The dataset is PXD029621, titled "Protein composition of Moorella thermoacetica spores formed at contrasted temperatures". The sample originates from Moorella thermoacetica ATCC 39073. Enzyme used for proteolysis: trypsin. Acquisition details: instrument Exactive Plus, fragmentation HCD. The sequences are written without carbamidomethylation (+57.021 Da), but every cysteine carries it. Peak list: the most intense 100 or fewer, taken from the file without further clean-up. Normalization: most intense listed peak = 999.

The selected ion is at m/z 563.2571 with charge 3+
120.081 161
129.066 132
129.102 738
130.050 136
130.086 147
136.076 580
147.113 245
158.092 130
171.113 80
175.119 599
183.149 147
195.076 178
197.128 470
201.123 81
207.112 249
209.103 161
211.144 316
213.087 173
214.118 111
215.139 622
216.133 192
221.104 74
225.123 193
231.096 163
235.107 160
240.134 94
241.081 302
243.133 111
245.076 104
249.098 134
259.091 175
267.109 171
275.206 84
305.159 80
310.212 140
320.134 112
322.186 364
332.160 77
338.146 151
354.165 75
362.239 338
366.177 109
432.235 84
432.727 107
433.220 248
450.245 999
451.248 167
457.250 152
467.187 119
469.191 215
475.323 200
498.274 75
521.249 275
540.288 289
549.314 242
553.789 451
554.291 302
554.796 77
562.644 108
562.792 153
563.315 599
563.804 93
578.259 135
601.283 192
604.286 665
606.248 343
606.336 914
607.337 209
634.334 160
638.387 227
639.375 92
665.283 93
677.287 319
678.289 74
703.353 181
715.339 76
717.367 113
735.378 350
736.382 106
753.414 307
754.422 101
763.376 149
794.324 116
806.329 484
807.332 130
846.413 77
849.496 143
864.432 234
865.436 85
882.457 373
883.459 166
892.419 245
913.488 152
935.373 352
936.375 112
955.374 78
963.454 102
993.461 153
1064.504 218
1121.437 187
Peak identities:
  175.119 y1
  322.186 y2
  450.245 y3
  549.314 y4
  606.336 y5
  735.378 y6
  993.461 y8
  1064.504 y9
  601.283 y10++
  715.339 y12++
  259.091 b2
  158.092 y1-NH3
  305.159 y2-NH3
  432.235 y3-H2O
  433.220 y3-NH3
  717.367 y6-H2O
  846.413 y7-H2O
  241.081 b2-H2O
  469.191 b4-H2O
  606.248 b5-H2O
  677.287 b6-H2O
  806.329 b7-H2O
  935.373 b8-H2O
  1121.437 b10-H2O
  231.096 a2
  320.134 int(EHA-H2O)
  338.146 int(EHA)
  366.177 int(VEH)
  467.187 int(EHAE)
  120.081 imm. F
  451.248 y3 13C
  607.337 y5 13C
  678.289 b6-H2O 13C
  736.382 y6 13C
  807.332 b7-H2O 13C
  936.375 b8-H2O 13C
Proposed peptide: EEVEHAEEEGVQFR
P(correct): 0.99
Modifications: none | Error: +0.5 ppm | Bond coverage: 10 of 13 | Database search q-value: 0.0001 | Residues whose order the peaks leave open: V3-E4
Probably co-isolated: YAEEIGMGTR (2+, m/z 563.76): b2 235.107, y5 521.249, y6 634.334, y7 763.376, y8 892.419, y9 963.454